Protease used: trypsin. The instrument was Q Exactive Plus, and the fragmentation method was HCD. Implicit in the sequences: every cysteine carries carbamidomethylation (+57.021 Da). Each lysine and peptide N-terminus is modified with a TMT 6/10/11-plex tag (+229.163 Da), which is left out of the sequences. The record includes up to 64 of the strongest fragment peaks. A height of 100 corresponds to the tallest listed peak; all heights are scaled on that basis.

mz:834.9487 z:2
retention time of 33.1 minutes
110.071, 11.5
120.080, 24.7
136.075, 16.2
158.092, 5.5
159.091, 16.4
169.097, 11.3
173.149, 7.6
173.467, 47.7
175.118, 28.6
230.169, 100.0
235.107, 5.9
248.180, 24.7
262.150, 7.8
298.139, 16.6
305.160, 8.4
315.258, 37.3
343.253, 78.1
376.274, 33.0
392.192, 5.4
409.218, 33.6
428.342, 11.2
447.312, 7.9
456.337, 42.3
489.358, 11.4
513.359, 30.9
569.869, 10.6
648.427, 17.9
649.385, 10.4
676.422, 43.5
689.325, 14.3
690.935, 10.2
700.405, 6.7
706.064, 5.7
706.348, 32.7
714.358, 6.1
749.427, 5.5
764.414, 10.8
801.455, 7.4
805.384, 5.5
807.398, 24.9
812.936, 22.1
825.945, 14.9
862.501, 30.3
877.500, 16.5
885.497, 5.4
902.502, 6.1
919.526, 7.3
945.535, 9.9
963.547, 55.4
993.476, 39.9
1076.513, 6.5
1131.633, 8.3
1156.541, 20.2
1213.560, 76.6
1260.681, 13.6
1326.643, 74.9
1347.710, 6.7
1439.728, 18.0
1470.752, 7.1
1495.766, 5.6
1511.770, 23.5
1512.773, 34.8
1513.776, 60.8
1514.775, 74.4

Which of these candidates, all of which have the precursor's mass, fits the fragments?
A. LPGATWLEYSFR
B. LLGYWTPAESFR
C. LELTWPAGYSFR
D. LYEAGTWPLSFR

B fits best. The b and y ions that match come to 6 for A, 17 for B, 6 for C and 6 for D.

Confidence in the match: 99%
Explained peaks:
175.118: y(1)
409.218: y(3)
706.348: y(6)
807.398: y(7)
993.476: y(8)
1156.541: y(9)
1213.560: y(10)
1326.643: y(11)
343.253: b(1)
456.337: b(2)
513.359: b(3)
676.422: b(4)
862.501: b(5)
963.547: b(6)
1131.633: b(8)
1260.681: b(9)
1347.710: b(10)
158.092: y(1)-NH3
305.160: y(2)-NH3
392.192: y(3)-NH3
689.325: y(6)-NH3
945.535: b(6)-H2O
315.258: a(1)
428.342: a(2)
648.427: a(4)
825.945: parent-H2O^2
169.097: internal PA
235.107: internal SF
298.139: internal PAE
120.080: F immonium
136.075: Y immonium
159.091: W immonium
230.169: tag ion